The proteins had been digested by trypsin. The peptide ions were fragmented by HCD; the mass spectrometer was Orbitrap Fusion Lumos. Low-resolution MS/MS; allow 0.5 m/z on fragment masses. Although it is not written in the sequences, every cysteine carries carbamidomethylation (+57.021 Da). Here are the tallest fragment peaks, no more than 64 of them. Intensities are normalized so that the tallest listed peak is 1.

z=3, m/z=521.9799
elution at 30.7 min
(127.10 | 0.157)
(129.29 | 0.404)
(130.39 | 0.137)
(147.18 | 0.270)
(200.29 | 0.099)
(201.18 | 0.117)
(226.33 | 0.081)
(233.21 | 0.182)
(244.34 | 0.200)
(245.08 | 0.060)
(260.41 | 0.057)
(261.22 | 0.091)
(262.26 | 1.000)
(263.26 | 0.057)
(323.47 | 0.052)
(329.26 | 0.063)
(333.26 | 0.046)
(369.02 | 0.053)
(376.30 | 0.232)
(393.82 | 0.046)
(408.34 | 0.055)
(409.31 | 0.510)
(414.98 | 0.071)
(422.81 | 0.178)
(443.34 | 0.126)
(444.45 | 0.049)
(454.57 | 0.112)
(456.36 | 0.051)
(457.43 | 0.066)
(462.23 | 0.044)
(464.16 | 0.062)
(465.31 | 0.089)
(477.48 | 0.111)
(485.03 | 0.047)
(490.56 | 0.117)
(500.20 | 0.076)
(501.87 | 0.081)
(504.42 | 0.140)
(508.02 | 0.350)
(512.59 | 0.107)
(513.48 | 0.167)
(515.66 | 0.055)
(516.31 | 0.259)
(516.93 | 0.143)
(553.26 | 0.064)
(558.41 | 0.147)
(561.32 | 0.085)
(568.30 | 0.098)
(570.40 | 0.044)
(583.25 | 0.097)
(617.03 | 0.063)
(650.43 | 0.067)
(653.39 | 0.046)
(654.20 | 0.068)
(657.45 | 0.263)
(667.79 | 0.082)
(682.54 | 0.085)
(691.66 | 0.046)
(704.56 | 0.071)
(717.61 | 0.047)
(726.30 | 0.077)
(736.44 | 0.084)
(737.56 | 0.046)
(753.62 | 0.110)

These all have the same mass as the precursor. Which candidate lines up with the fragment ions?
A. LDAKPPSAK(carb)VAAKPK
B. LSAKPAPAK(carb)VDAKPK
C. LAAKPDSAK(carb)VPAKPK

B fits best.

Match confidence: 0.85
Peak labels: {"y1-H2O": 129.29, "y1": 147.18, "y6": 657.45, "p-H2O+++": 516.31, "y2 or a3": 244.34, "y5": 558.41, "y4": 443.34, "b2": 201.18, "b9++": 454.57, "b6": 568.30, "y11++": 583.25, "y13++": 682.54, "b11++": 561.32, "b8": 736.44, "y7++": 414.98, "y6++": 329.26, "y4 iso1": 444.45, "b8 iso1": 737.56}